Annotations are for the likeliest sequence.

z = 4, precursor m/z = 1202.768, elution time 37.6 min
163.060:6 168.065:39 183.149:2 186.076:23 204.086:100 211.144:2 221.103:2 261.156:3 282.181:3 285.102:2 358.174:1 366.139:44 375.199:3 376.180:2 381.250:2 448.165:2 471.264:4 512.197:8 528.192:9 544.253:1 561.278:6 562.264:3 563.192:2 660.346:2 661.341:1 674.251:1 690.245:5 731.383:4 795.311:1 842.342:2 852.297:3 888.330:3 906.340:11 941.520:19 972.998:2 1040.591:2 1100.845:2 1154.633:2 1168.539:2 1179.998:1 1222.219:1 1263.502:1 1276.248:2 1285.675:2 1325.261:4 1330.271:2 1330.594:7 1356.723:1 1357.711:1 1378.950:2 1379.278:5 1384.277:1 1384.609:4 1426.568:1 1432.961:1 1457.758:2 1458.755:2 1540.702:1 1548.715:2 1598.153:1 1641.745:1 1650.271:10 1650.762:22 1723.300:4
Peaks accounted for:
168.065 → HexNAc-2H2O oxonium
183.149 → internal PI-CO
186.076 → HexNAc-H2O oxonium
204.086 → HexNAc oxonium
211.144 → internal PI
221.103 → b2-CH4SO
261.156 → y3
282.181 → internal PIA
285.102 → b2
358.174 → y4-NH3
366.139 → HexHexNAc oxonium
375.199 → y4
381.250 → internal VPIA
448.165 → b3
471.264 → y9²⁺
512.197 → HexHexNAcFuc oxonium
528.192 → Hex2HexNAc oxonium
544.253 → y5-NH3
561.278 → y5
563.192 → b4
660.346 → y6
731.383 → y7
842.342 → b7-CH4SO
888.330 → b7-H2O
906.340 → b7
941.520 → y9
1040.591 → y10
1154.633 → y11
1222.219 → Y3³⁺
1263.502 → b10
1276.248 → Y4³⁺
1285.675 → y12
1426.568 → b11
1457.758 → y14
1458.755 → y14 isotope
1548.715 → Y0²⁺
1650.271 → Y1²⁺
1650.762 → Y1²⁺ isotope
1723.300 → Y1+Fuc²⁺
Candidate: M(+15.99)HYDQSQPPYYNVTAMNVPIAVWNGGK carrying about 1712 Da of N-glycan of unsettled composition, probability 0.90
Neutral mass: 4807.043 Da

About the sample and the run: Peptides were generated by digestion with trypsin. Precursor fragmentation: HCD.